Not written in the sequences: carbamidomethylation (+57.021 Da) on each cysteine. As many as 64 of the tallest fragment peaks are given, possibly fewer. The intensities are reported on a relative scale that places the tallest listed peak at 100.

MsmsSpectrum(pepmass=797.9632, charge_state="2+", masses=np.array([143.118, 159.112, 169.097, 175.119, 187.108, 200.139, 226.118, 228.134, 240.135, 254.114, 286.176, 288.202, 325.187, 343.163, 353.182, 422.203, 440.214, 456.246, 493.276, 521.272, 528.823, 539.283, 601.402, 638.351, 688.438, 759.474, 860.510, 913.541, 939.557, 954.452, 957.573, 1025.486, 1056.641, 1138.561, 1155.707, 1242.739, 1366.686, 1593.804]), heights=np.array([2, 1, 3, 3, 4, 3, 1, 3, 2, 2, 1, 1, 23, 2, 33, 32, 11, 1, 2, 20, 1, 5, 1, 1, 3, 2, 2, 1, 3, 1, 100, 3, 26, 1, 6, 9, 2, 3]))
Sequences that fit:
1. (-17.03)-QAAVSVVPTASSLIIR, probability 0.99
Theoretical neutral mass: 1593.9090 Da; Precursor mass error: +1.8 ppm; Intensity explained: 92%; Bond coverage: 11 of 15; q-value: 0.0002; Protein's organism: Verticillium dahliae; Residues whose order the peaks leave open: Q1-A3, S12-I14
Interpreted peaks: 159.112 (int VS-CO), 169.097 (int VS-H2O), 175.119 (y1), 187.108 (int VS), 226.118 (a3), 254.114 (b3), 286.176 (int VSV), 288.202 (y2), 325.187 (a4), 353.182 (b4), 422.203 (b5-H2O), 440.214 (b5), 521.272 (b6-H2O), 528.823 (y10^2), 539.283 (b6), 601.402 (y5), 638.351 (b7), 688.438 (y6), 759.474 (y7), 860.510 (y8), 939.557 (y9-H2O), 957.573 (y9), 1056.641 (y10), 1155.707 (y11), 1242.739 (y12)

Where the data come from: The biological material was derived from Verticillium dahliae JR2. Recorded for this sample: strain: JR2; material: mycelium; medium: simulated xylem medium; time: 2 days; extract: GFP pull-down eluate. The digestion used trypsin. Data acquired on Q Exactive HF. Where isotope peaks gave a fragment's charge, it was converted to its singly charged m/z.